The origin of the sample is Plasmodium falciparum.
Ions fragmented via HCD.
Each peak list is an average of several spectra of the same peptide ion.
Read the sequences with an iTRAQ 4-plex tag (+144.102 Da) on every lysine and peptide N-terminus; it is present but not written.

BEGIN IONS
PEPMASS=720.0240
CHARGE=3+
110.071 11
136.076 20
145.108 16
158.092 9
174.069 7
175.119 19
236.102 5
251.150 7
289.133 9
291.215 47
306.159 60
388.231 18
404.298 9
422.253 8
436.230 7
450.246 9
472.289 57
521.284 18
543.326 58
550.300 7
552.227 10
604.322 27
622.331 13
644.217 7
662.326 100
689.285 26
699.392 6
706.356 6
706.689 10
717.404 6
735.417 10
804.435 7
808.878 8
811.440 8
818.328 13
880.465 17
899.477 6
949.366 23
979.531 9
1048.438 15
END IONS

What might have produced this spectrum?
1. VLDAPGGGSVLVMEHMDMR	99%

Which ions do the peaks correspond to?
175.119 → y1
306.159 → y2
552.227 → y4
689.285 → y5
818.328 → y6
949.366 → y7
1048.438 → y8
472.289 → b3
543.326 → b4
811.440 → b8
158.092 → y1-NH3
289.133 → y2-NH3
880.465 → b9-H2O
979.531 → b10-H2O
110.071 → immonium H
145.108 → cleaved tag